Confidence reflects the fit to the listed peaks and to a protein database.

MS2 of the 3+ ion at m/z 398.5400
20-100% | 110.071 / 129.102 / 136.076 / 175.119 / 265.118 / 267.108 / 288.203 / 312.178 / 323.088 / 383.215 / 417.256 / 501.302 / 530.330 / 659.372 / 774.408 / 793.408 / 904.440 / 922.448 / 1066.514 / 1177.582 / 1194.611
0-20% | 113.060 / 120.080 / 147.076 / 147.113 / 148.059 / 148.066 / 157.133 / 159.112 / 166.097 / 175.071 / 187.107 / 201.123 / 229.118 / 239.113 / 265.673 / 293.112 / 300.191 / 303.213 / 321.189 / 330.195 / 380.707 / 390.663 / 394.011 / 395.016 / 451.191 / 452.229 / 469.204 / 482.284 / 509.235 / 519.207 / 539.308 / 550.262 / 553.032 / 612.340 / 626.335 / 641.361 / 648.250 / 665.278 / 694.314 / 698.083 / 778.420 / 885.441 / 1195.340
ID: T[Formyl]HTTVSGVAHR
How sure: possible, 50%
Could also be: THT[Formyl]TVSGVAHR (unlikely, 20%); THTT[Formyl]VSGVAHR (unlikely, 20%); anything else (unlikely, 10%)
The peaks do not settle the modification site.
From protein: Propionyl-CoA carboxylase beta chain, mitochondrial (Pccb, Q99MN9)
Taxon: Mus musculus
Fragment annotation for the leading candidate:
175.119  y1
312.178  y2
383.215  y3
482.284  y4
539.308  y5
626.335  y6
267.108  b2
469.204  b4
451.191  b4-H2O
550.262  b5-H2O
694.314  b7-H2O
239.113  a2
110.071  imm H

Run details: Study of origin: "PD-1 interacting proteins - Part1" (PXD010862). The sample under study is from Mus musculus. The study identifies proteins interacting with the coinhibitory receptor PD-1 in primary mouse CD4+ effector T cells by affinity purification of endogenously Twin-Strep-tagged PD-1 followed by mass spectrometry. Cells from PD-1-OST knock-in mice and from wild-type control mice were left unstimulated or treated with pervanadate for 2, 5 or 15 min, in three independent biological replicates. Recorded for this sample: material: CD4+ effector T cells; extract: Strep-Tactin affinity purification of PD-1 complexes. The sample was digested using trypsin. The mass spectrometer used for acquisition was Orbitrap Fusion Lumos. The software merged each recognised isotope cluster into one peak at charge 1.